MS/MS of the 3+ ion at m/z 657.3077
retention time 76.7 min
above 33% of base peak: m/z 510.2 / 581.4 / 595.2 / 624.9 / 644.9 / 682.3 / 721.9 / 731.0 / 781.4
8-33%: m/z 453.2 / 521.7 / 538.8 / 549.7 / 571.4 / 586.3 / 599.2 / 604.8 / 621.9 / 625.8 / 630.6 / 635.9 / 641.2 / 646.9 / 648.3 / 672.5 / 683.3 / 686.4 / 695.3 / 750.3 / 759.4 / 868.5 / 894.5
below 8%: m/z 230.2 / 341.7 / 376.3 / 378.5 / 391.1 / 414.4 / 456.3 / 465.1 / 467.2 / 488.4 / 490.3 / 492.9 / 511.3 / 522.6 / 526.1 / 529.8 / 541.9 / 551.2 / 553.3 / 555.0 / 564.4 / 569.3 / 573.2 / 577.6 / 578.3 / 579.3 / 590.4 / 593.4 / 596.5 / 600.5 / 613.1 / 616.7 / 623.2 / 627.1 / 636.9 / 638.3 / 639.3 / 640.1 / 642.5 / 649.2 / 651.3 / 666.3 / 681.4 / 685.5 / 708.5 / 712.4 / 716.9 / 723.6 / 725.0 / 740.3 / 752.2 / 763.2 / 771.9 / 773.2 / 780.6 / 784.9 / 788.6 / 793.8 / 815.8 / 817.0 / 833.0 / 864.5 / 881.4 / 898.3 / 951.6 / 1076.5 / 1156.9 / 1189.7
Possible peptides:
#1 FSPRPDDTC(cam)LVTAGYDR, secure, 99%
Mods: carbamidomethylation on C9
Formula: C84H128N24O29S
Theoretical neutral mass: 1968.9000 Da
Error: +0.7 ppm
Share of listed intensity explained: 55%
Bonds covered: 9 of 16
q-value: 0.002
Protein match: Guanine nucleotide-binding protein (PAPYR_234, A0ABQ8UVT2)
Position in protein: 160-176
Species: Paratrimastix pyriformis
What each peak is: 644.9 b(11)++ | 682.3 y(6) | 510.2 y(4) | 595.2 b(10)++ | 581.4 y(5) | 781.4 y(7) | 721.9 b(13)-H2O++ | 731.0 b(13)++ | 635.9 y(11)++ or b(11)-H2O++ | 695.3 b(12)++ | 868.5 y(15)++ | 759.4 b(14)++ | 538.8 b(9)++ | 686.4 b(12)-H2O++ | 453.2 y(3) | 586.3 b(10)-H2O++ | 750.3 b(14)-H2O++ | 894.5 y(8) | 511.3 y(4) isotope | 578.3 y(10)++ | 1076.5 b(9) | 488.4 b(4)

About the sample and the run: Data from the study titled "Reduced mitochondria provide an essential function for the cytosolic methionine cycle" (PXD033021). The analysed material came from Paratrimastix pyriformis. Conditions of this sample: material: cells; tmt channels: differential centrifugation subcellular fractions (LOPIT). Proteins were cut into peptides with trypsin. How were the spectra acquired? On Orbitrap Fusion, using CID. The fragment scans are low resolution (about ±0.5 m/z).